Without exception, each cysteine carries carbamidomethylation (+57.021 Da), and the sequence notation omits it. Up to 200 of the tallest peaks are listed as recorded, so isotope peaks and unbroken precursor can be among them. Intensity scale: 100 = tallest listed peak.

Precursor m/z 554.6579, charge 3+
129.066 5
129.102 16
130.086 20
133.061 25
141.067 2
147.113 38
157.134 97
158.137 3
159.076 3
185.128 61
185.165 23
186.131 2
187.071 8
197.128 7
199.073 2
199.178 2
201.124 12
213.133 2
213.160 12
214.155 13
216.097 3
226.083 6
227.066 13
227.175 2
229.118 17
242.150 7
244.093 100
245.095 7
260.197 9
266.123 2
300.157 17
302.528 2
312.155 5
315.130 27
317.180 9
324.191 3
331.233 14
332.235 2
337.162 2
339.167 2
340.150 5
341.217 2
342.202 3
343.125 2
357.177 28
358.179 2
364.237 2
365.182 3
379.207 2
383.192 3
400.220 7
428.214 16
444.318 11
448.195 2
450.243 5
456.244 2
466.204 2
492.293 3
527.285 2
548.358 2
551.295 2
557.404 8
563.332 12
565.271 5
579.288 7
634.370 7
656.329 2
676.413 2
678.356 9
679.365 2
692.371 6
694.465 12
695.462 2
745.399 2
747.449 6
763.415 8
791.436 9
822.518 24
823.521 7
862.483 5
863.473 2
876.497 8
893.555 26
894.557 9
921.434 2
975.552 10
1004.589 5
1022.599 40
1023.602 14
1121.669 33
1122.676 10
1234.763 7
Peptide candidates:
#1 LADQIVEAGAHIIAIK (very high)
Mods: none
Elemental formula: C75H128N20O22
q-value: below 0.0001
Observed mass: 1660.952 Da
Fragment annotation:
* 129.066 = int. AG
* 129.102 = y1-H2O
* 130.086 = y1-NH3
* 147.113 = y1
* 157.134 = a2
* 158.137 = a2+i
* 159.076 = int. AD-CO
* 185.128 = b2
* 185.165 = int. IV-CO
* 186.131 = b2+i
* 187.071 = int. AD
* 201.124 = int. VE-CO
* 213.160 = int. IV
* 214.155 = int. QI-CO
* 216.097 = int. DQ-CO
* 227.175 = int. II
* 229.118 = int. VE
* 242.150 = int. QI
* 244.093 = int. DQ
* 245.095 = int. DQ+i
* 260.197 = y2
* 266.123 = int. GAH
* 300.157 = b3
* 315.130 = int. ADQ
* 324.191 = int. IVE-H2O
* 331.233 = y3
* 332.235 = y3+i
* 337.162 = int. AGAH
* 341.217 = int. QIV
* 342.202 = int. IVE
* 357.177 = int. DQI
* 358.179 = int. DQI+i
* 364.237 = int. HII
* 379.207 = int. GAHI
* 400.220 = a4
* 428.214 = b4
* 444.318 = y4
* 456.244 = int. DQIV
* 557.404 = y5
* 694.465 = y6
* 695.462 = y6+i
* 822.518 = y8
* 823.521 = y8+i
* 893.555 = y9
* 894.557 = y9+i
* 1004.589 = y10-H2O
* 1022.599 = y10
* 1023.602 = y10+i
* 1121.669 = y11
* 1122.676 = y11+i
* 1234.763 = y12

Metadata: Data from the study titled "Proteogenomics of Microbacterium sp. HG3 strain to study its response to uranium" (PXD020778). The origin of the sample is Microbacterium sp. Sample details: strain: HG3. Cleavage enzyme: trypsin. Acquired on Q Exactive HF.